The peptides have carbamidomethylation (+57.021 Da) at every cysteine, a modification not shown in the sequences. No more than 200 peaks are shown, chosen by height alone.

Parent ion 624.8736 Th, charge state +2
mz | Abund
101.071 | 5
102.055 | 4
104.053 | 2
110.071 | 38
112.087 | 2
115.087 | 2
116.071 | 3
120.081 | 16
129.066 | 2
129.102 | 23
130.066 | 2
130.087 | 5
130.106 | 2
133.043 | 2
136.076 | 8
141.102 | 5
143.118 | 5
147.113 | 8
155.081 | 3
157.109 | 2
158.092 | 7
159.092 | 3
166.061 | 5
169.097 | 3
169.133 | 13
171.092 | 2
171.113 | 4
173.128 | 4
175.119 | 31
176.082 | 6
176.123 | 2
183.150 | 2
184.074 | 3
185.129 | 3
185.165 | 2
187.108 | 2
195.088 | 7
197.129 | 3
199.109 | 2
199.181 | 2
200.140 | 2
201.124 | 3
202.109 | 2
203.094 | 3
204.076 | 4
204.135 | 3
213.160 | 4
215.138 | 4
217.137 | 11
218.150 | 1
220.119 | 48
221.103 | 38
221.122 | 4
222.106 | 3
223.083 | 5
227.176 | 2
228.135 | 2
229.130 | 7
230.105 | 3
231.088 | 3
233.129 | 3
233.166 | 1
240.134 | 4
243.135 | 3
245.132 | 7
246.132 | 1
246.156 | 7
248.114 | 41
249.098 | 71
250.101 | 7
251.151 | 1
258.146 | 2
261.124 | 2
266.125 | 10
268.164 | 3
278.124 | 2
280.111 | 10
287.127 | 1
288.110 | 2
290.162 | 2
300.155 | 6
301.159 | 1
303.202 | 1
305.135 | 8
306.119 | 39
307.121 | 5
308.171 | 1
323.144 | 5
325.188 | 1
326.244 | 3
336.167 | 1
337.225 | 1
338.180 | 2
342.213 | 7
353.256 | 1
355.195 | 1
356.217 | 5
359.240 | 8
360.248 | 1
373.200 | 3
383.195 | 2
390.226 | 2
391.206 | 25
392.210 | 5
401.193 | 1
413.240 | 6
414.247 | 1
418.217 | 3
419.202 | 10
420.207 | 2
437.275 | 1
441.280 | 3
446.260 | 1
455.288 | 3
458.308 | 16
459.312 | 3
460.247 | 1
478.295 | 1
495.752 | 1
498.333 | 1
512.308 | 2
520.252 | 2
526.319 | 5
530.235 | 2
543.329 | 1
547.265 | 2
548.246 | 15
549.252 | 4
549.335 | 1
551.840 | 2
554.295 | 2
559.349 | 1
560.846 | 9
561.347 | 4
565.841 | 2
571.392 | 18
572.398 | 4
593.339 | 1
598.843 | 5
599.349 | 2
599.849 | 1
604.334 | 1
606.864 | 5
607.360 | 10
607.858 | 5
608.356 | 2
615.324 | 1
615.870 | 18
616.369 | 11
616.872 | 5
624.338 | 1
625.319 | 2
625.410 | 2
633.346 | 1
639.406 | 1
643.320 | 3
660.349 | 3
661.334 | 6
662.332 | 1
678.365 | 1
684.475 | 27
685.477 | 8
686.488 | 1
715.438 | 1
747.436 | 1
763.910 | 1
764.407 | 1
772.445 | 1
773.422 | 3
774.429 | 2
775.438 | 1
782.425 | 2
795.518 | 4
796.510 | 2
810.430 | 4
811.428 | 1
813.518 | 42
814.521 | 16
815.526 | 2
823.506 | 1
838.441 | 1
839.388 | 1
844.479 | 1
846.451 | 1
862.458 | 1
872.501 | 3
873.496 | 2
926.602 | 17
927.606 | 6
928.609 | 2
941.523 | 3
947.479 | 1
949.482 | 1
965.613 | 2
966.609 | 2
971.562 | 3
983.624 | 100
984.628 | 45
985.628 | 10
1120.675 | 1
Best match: QHGIELIVLAR (confidence 0.99)
Elemental formula: C56H97N17O15
Bonds covered: 10 of 10
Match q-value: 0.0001
From protein: Formyltetrahydrofolate deformylase (NCU09911, Q7S145)
Location: 164-174
Species: Neurospora crassa
Neutral mass: 1247.733 Da
Stretches of unproven order: none
Assignments: [(101.071, "a1"), (102.055, "imm E"), (110.071, "imm H"), (112.087, "imm R-NH3"), (143.118, "int. GI-CO"), (157.109, "y1-H2O"), (158.092, "y1-NH3"), (171.113, "int. GI"), (175.119, "y1"), (176.123, "y1 isotope"), (185.129, "int. LA"), (185.165, "int. IV-CO"), (195.088, "int. HG"), (199.181, "int. LI-CO"), (213.160, "int. IV"), (215.138, "int. IE-CO"), (227.176, "int. LI"), (229.130, "y2-NH3"), (243.135, "int. IE"), (246.156, "y2"), (248.114, "b2-H2O"), (249.098, "b2-NH3"), (250.101, "b2-NH3 isotope"), (266.125, "b2"), (300.155, "int. GIE"), (301.159, "int. GIE isotope"), (305.135, "b3-H2O"), (306.119, "b3-NH3"), (307.121, "b3-NH3 isotope"), (308.171, "int. HGI"), (323.144, "b3"), (326.244, "int. LIV"), (342.213, "y3-NH3"), (356.217, "int. IEL"), (359.240, "y3"), (413.240, "int. GIEL"), (414.247, "int. GIEL isotope"), (418.217, "b4-H2O"), (419.202, "b4-NH3"), (420.207, "b4-NH3 isotope"), (441.280, "y4-NH3"), (455.288, "y8-NH3++"), (458.308, "y4"), (459.312, "y4 isotope"), (547.265, "b5-H2O"), (548.246, "b5-NH3"), (549.252, "b5-NH3 isotope"), (551.840, "y10-H2O++"), (560.846, "y10++"), (561.347, "y10++ isotope"), (571.392, "y5"), (572.398, "y5 isotope"), (615.870, "precursor-H2O++"), (616.369, "precursor-H2O++ isotope"), (616.872, "precursor-H2O++ 2nd isotope"), (660.349, "b6-H2O"), (661.334, "b6-NH3"), (662.332, "b6-NH3 isotope"), (684.475, "y6"), (685.477, "y6 isotope"), (813.518, "y7"), (814.521, "y7 isotope"), (815.526, "y7 2nd isotope"), (872.501, "b8-H2O"), (926.602, "y8"), (927.606, "y8 isotope"), (928.609, "y8 2nd isotope"), (965.613, "y9-H2O"), (966.609, "y9-H2O isotope"), (983.624, "y9"), (984.628, "y9 isotope"), (985.628, "y9 2nd isotope"), (1120.675, "y10")]

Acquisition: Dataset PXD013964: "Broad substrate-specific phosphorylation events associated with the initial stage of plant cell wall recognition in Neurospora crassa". The biological source of the sample is Neurospora crassa. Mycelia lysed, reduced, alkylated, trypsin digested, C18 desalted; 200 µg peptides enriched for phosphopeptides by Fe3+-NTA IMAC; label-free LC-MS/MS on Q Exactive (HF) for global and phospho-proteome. The sample: strain: FGSC 2489; genotype: wild type; medium: Vogel's salts, pre-grown on 2% sucrose; treatment: glucomannodextrins; dose: 2 mM; time: 2 minute. The digestion used trypsin.